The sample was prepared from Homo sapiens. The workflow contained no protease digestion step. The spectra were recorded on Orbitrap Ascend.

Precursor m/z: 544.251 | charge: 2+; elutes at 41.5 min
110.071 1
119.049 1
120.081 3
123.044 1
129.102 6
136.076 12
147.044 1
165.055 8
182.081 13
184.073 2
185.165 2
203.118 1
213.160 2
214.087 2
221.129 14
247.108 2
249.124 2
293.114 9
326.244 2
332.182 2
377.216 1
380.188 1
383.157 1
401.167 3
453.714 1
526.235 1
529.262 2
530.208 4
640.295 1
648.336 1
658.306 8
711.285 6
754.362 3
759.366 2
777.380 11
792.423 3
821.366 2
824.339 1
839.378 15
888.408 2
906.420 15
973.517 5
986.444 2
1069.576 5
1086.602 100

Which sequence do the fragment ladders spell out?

Precursor: m/z 544.251; charge: 2+; neutral mass: 1086.487 Da.

In the y series, reading runs from the C-terminus and begins at water plus a proton (19.018):
y1 182.081: +163.063 = Y
y 711.285: +529.204 = a gap that this step does not resolve
y 839.378: +128.093 = K
y 986.444: +147.066 = F
From the final y ion to the whole peptide (MH+): 101.05 = T

b ladder from the N-terminus, baseline proton = 1.007:
b2 249.124: +248.117 = a gap that may be F + T (this step gives no order)
b3 377.216: +128.092 = K
b 648.336: +271.120 = a gap that may be D + R (this step gives no order)
b 777.380: +129.044 = E
b 906.420: +129.040 = E
From the final b ion to the full peptide (MH+, water subtracted): 163.06 = Y

These steps get as far as TFK<gap 271.120>EEY, leaving the gaps open.

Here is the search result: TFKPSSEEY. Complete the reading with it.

PSS accounts for the 271.120 gap (calc. 271.117).
Calculated mass 1086.487 Da; observed 1086.487 Da.

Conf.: 99%
Interpreted peaks: 182.08 y1+ | 711.29 y6+ | 839.38 y7+ | 986.44 y8+ | 249.12 b2+ | 377.22 b3+ | 648.34 b6+ | 777.38 b7+ | 906.42 b8+ | 453.71 b8++ | 293.11 y2-H2O+ | 821.37 y7-H2O+ | 759.37 b7-H2O+ | 380.19 b7-H2O++ | 888.41 b8-H2O+ | 221.13 a2+ | 401.17 PSSE internal | 530.21 PSSEE internal | 120.08 imm(F) | 136.08 imm(Y)